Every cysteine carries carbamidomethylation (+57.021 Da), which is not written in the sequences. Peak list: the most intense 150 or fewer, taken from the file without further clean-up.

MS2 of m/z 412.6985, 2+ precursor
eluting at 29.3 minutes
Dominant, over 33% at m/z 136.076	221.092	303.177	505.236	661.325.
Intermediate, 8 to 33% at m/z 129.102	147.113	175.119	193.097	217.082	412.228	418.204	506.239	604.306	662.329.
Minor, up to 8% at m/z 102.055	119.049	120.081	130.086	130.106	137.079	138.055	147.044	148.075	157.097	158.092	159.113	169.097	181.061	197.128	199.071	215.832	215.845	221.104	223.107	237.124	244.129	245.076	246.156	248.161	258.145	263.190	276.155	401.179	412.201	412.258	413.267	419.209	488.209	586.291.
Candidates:
1) YGVSDGAR	0.99
Modified residues: none; Molecular formula: C34H53N11O13; Mass error: +0.0 ppm; Explained intensity: 81%; Backbone bonds with an ion: 7 of 7; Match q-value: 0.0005; Protein: Uncharacterized protein (AWC38_SpisGene19252, A0A2B4RH34); Protein positions: 101-108
Marked peaks:
129.102,internal GV-CO
130.106,internal GV-CO isotope
136.076,imm. Y
137.079,imm. Y isotope
157.097,internal GV
158.092,y1-NH3
175.119,y1
193.097,a2
221.092,b2
244.129,internal GVS
246.156,y2
303.177,y3
401.179,y4-NH3
418.204,y4
419.209,y4 isotope
488.209,y5-NH3
505.236,y5
506.239,y5 isotope
586.291,y6-H2O
604.306,y6
661.325,y7
662.329,y7 isotope

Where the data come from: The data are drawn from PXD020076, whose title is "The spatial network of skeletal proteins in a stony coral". The material is from Stylophora pistillata. Proteins were proteolysed with trypsin. Acquisition instrument: Q Exactive HF.